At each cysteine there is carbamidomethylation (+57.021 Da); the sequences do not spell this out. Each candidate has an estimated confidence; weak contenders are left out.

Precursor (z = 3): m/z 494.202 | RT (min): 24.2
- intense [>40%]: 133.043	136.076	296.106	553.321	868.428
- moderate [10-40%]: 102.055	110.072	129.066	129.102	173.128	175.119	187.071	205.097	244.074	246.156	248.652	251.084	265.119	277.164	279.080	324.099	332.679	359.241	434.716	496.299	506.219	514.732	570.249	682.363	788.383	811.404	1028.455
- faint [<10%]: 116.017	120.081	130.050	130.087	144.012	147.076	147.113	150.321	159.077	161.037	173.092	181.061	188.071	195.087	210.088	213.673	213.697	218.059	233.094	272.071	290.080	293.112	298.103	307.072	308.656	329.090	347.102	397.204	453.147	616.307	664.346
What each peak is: 175.12 [y1 +R], 246.16 [y2 +A], 359.24 [y3 +L], 496.30 [y4 +H], 248.65 [y4²⁺], 553.32 [y5 +G], 277.16 [y5²⁺], 682.36 [y6 +E], 811.40 [y7 +E], 868.43 [y8 +G], 434.72 [y8²⁺], 1028.46 [y9 +C], 514.73 [y9²⁺], 324.10 [b2 +CY], 453.15 [b3 +E], 664.35 [y6-H2O], 332.68 [y6-H2O²⁺], 397.20 [y7-H2O²⁺], 506.22 [y9-NH3²⁺], 570.25 [y10-H2O²⁺], 133.04 [a1], 296.11 [a2], 159.08 [int. GE-CO], 187.07 [int. GE], 195.09 [int. GH], 218.06 [int. CG], 265.12 [int. YE-CO], 272.07 [int. EC-H2O], 290.08 [int. EC], 293.11 [int. YE], 329.09 [int. ECG-H2O], 347.10 [int. ECG], 102.06 [E immonium], 110.07 [H immonium], 136.08 [Y immonium]
First choice: CYECGEEGHLAR 0.99
Molecular formula: C59H89N19O22S2
Bonds covered: 10 of 11
Protein: CCHC-type domain-containing protein (DPMN_000110, A0A9D4RP81)
Residues: 156-167
Protein's organism: Dreissena polymorpha
Stretches of unproven order: C1-Y2

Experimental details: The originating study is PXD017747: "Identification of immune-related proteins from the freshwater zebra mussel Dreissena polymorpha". In terms of species, the sample is from Dreissena polymorpha. Cleavage enzyme: trypsin. Acquisition was done on Q Exactive HF.